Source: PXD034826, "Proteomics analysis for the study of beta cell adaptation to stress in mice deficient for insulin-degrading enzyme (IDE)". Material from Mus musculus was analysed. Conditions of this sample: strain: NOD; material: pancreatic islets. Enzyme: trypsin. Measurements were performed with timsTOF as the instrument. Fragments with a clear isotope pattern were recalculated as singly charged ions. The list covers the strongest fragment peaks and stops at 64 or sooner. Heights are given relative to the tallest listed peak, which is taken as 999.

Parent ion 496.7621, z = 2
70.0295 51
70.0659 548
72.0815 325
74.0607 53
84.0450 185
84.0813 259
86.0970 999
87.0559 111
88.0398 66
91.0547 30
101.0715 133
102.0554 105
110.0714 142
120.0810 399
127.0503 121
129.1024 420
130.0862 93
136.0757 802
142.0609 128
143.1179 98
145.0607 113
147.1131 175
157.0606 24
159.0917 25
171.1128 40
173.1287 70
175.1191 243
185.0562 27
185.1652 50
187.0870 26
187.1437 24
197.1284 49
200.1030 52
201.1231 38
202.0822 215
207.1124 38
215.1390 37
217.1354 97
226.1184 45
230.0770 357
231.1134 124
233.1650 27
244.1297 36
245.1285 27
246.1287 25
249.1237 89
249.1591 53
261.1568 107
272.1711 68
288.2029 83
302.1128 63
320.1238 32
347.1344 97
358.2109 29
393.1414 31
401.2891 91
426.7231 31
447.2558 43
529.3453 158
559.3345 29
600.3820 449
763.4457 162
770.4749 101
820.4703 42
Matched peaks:
ion	m/z
y1	175.1191
y2	288.2029
y3	401.2891
y4	529.3453
y5	600.3820
y6	763.4457
y7	820.4703
b2	230.0770
b3	393.1414
a1	145.0607
a2	202.0822
int. AQ	200.1030
imm. Q-NH3	84.0450
imm. L/I	86.0970
imm. D	88.0398
imm. Q	101.0715
imm. Y	136.0757
Sequence: [+57.0215]-DGYAQILR
Confidence in the match: possible, 60%
Runners-up: D[+57.0215]GYAQILR - unlikely, 30%
The site of the modification is ambiguous.
Source protein: Aconitate hydratase, mitochondrial (Aco2, Q99KI0) | Protein positions: 430-437 | Protein's organism: Mus musculus